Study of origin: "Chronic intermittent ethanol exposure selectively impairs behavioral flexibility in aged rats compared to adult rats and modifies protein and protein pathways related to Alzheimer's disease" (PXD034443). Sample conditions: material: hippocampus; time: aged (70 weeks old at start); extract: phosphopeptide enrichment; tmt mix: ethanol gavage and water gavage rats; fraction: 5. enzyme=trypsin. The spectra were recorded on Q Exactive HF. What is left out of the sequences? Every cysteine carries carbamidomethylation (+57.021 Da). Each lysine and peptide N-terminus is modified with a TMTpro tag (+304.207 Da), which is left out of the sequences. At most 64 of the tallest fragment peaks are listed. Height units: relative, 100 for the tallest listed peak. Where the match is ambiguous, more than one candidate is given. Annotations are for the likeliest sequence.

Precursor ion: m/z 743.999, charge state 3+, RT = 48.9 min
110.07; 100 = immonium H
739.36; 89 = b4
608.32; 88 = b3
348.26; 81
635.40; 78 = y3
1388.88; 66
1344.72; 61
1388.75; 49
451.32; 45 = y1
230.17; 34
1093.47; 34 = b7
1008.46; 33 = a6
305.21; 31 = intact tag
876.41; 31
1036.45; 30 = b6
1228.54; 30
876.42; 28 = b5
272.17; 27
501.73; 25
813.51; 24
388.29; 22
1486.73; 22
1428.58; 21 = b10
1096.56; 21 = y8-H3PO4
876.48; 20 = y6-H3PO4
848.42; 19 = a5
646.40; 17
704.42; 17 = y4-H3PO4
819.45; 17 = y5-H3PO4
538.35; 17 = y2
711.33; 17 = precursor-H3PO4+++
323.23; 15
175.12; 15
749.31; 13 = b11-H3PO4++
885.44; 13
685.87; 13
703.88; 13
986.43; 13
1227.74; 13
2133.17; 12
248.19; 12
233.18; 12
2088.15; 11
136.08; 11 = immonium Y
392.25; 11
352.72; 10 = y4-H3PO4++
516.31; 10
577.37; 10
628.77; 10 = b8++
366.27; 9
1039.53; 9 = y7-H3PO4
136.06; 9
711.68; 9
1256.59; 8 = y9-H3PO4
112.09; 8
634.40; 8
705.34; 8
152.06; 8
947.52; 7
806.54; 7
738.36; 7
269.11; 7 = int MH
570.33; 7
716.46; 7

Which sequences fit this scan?
1) TSDMHCGYGDS[Phospho]PSK (high, 98%)

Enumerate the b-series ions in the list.
b3, b4, b5, b6, b7, b8 and b10.

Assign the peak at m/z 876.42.
The annotation at m/z 876.42 is b5, which stands for the first 5 residues (TSDMH), charge 1+.